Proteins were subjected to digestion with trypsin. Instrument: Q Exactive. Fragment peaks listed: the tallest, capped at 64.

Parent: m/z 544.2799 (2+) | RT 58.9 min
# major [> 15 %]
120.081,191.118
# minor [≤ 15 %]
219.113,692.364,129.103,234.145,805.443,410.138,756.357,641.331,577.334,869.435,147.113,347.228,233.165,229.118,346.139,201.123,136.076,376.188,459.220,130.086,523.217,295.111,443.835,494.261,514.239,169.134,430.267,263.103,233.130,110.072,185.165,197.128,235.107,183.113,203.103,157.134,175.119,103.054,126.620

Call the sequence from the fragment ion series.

The precursor ion at m/z 544.2799 carries charge 2+, so its neutral mass is 1086.545 Da.

y series, reading in from the C-terminus, initial value water plus a proton (19.018):
y1 147.113: +128.095 = K
y2 234.145: +87.032 = S
y3 347.228: +113.083 = L/I
y4 494.261: +147.033 = M(+15.99)
y5 641.331: +147.070 = F
y6 756.357: +115.026 = D
y7 869.435: +113.078 = L/I
What remains between the final y ion and the whole peptide (MH+)? 218.12 = a gap that could be A + F

Together the steps give [218.12]LDFM[+15.9949]LSK, with each open stretch written as its mass. L = Leu or Ile.

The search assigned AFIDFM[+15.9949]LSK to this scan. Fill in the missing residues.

218.12 Da is AF, whose residues add up to 218.106.
Total: 1086.542 Da calculated, 1086.545 Da from the precursor.

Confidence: 99%
Marked peaks: 120.081 [F immonium], 129.103 [y1-H2O], 130.086 [y1-NH3], 147.113 [y1], 183.113 [int LS-H2O], 191.118 [a2], 201.123 [int LS], 219.113 [b2], 229.118 [int ID], 234.145 [y2], 235.107 [int DF-CO], 263.103 [int DF], 295.111 [int FM[+15.9949]], 347.228 [y3], 376.188 [int FID], 410.138 [int DFM[+15.9949]], 430.267 [y4-CH4SO], 494.261 [y4], 523.217 [int IDFM[+15.9949]], 577.334 [y5-CH4SO], 641.331 [y5], 692.364 [y6-CH4SO], 756.357 [y6], 805.443 [y7-CH4SO], 869.435 [y7]